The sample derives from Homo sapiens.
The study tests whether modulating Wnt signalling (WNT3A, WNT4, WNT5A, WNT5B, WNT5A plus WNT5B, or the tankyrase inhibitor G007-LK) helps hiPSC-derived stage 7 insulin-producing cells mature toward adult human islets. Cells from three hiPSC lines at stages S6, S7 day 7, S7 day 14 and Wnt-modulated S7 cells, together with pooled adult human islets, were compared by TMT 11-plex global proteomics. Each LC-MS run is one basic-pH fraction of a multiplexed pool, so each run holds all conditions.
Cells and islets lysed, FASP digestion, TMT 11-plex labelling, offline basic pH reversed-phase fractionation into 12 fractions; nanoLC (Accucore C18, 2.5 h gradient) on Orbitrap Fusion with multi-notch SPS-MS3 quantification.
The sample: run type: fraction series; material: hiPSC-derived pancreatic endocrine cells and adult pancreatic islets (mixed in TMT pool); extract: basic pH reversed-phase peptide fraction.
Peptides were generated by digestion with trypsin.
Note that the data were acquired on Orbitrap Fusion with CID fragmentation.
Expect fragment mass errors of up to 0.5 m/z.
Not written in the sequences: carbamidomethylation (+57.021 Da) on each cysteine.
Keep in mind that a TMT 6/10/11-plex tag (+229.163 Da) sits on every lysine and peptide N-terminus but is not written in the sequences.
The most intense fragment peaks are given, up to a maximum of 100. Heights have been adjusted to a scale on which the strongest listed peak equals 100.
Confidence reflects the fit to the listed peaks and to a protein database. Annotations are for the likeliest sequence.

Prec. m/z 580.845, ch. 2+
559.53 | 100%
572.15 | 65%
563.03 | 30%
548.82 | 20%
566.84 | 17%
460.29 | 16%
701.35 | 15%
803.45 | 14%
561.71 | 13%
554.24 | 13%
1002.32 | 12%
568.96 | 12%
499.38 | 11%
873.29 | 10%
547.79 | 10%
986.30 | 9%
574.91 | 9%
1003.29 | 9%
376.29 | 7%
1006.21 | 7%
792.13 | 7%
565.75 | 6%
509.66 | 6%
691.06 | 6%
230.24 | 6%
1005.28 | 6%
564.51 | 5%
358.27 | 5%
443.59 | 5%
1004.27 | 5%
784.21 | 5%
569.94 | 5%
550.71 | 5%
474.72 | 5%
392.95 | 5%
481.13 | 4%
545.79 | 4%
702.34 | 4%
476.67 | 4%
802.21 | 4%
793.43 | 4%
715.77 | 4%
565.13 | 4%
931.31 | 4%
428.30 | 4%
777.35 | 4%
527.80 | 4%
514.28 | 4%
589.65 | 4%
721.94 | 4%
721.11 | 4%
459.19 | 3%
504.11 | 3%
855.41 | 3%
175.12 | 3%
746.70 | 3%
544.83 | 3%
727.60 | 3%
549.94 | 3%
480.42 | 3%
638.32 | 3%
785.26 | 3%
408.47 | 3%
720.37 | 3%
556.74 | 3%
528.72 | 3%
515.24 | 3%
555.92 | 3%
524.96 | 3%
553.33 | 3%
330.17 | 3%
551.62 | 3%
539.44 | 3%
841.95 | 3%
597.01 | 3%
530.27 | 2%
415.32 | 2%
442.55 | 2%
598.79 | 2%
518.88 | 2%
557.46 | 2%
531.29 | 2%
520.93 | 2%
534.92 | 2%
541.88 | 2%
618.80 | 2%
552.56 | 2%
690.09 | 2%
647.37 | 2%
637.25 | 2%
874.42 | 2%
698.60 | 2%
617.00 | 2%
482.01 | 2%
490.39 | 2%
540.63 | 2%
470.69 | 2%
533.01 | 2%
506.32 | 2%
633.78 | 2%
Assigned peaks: y1 +R at 175.12; y4 +TAI at 460.29; y7 +TIE at 803.45; b1 +Q at 358.27; b2 +T at 459.19; b4 +IE at 701.35; b6 +TA at 873.29; b7 +I at 986.30; b3-H2O at 554.24; b6-H2O at 855.41; a1 at 330.17; b6 isotope at 874.42
Matches:
* QTIETAIR: 0.99
Mods: only the fixed ones
Elemental formula: C47[13C]4H90N13[15N]O16
Calculated mass: 1159.6764 Da
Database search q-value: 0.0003
Taxon: Homo sapiens
Neutral mass: 1159.675 Da
Residues whose order the peaks leave open: I3-E4, T5-A6